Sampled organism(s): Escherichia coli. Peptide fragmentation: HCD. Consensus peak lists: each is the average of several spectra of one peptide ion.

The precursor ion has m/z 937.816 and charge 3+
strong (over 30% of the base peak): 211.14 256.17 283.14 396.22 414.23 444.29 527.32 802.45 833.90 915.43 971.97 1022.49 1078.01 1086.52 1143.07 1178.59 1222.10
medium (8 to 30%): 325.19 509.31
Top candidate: AALISALQTLYPEC[Carbamidomethyl]SIYDRSDVAVR
Conf.: 90%
PTMs: carbamidomethylation on C14
Elemental formula: C123H199N33O40S
Theoretical neutral mass: 2810.4273 Da
Organism: Escherichia coli
Annotated peaks:
m/z 444.29: y4
m/z 802.45: y7
m/z 833.90: y14++
m/z 915.43: y15++
m/z 971.97: y16++
m/z 1022.49: y17++
m/z 1086.52: y18++
m/z 1143.07: y19++
m/z 1178.59: y20++
m/z 1222.10: y21++
m/z 256.17: b3
m/z 527.32: b6
m/z 1078.01: y18-NH3++
m/z 509.31: b6-H2O
m/z 414.23: internal ALQT